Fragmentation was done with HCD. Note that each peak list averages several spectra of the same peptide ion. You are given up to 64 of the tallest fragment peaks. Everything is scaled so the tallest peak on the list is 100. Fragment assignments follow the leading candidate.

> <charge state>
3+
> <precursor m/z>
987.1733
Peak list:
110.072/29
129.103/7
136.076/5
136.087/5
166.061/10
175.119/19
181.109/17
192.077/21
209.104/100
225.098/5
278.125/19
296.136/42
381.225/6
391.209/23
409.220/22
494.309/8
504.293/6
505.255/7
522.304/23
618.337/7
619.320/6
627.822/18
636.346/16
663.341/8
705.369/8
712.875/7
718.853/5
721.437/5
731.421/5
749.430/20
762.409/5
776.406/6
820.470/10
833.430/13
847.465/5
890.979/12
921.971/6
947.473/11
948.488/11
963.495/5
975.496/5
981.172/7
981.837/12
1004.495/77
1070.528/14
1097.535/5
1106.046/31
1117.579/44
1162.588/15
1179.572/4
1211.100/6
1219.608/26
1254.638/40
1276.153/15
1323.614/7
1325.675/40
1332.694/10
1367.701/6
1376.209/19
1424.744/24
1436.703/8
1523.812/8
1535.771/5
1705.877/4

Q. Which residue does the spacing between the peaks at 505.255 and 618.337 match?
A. Gap of 113.082 observed, consistent with residue mass 113.084 for leucine or isoleucine (L/I).

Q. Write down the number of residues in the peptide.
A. Length: 29 residues.

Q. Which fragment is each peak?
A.
175.12  y1+ +R
505.26  y4+ +C[Carbamidomethyl]AV
618.34  y5+ +I
705.37  y6+ +S
776.41  y7+ +A
833.43  y8+ +G
947.47  y9+ +N
1004.50  y10+ +G
1117.58  y11+ +L
1254.64  y12+ +H
627.82  y12++
1325.68  y13+ +A
663.34  y13++
1424.74  y14+ +V
712.88  y14++
1523.81  y15+ +V
762.41  y15++
847.47  y17++ +GL
890.98  y18++ +S
948.49  y19++ +D
1070.53  y21++ +ED
1106.05  y22++ +A
1162.59  y23++ +L
1219.61  y24++ +N
1276.15  y25++ +L
1332.69  y26++ +L
1376.21  y27++ +S
963.50  y28+++ +H
209.10  b2+ +AH
296.14  b3+ +S
409.22  b4+ +L
522.30  b5+ +L
636.35  b6+ +N
749.43  b7+ +L
820.47  b8+ +A
1179.57  b11+ +EDD
1323.61  b13+ +SG
1436.70  b14+ +L
718.85  b14++
1535.77  b15+ +V
1705.88  b17+ +VA
921.97  b18++ +H
1097.54  y22-NH3++
1211.10  y24-NH3++
1367.70  y27-NH3++
278.13  b3-H2O+
391.21  b4-H2O+
504.29  b5-H2O+
619.32  b6-NH3+
731.42  b7-H2O+
181.11  a2+
381.23  a4+
494.31  a5+
721.44  a7+
981.17  parent-H2O+++
225.10  internal-HS
110.07  imm(H)

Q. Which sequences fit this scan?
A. AHSLLNLAEDDSGLVVAHLGNGASIC[Carbamidomethyl]AVR
Certainty: 99%